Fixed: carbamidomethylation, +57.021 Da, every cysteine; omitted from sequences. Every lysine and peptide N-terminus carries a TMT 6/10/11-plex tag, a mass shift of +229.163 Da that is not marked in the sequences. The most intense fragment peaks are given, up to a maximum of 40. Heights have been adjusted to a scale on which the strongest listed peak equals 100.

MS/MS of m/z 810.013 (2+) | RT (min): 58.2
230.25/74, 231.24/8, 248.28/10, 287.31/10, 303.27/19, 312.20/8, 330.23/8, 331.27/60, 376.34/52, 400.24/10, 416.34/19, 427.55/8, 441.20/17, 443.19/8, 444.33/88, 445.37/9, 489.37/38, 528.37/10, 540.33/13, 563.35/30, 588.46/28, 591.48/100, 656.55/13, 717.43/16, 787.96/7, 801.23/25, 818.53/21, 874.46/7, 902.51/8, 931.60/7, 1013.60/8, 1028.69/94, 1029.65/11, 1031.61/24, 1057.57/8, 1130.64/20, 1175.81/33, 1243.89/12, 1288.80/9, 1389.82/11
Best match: TLFPLTEVIK
Conf.: 0.99
Calculated monoisotopic mass: 1618.0111 Da
Cleavages seen: 9 of 9
Protein: X-ray repair cross-complementing protein 5 (Xrcc5, P27641)
Position in protein: 535-544
Ions assigned:
303.27	a1
331.27	b1
376.34	y1
416.34	a2
444.33	b2
445.37	b2 iso1
489.37	y2
563.35	a3
588.46	y3
591.48	b3
717.43	y4
801.23	prec-H2O²⁺
818.53	y5
874.46	a6
902.51	b6
931.60	y6
1013.60	b7-H2O
1028.69	y7
1029.65	y7 iso1
1031.61	b7
1130.64	b8
1175.81	y8
1243.89	b9
1288.80	y9

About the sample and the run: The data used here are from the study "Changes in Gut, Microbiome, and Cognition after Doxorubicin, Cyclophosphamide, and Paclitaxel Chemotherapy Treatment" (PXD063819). This sample is of Mus musculus origin. Protein reduced, alkylated, chloroform/methanol extracted, trypsin digested, TMT 10-plex labelled and pooled; high-pH reversed-phase fractionation into 18 super-fractions; nanoLC C18 on Orbitrap Eclipse with SPS-MS3 reporter quantification. Proteins were digested with trypsin. Tandem mass spectra were obtained on Orbitrap Eclipse. The fragment scans are low resolution (about ±0.5 m/z).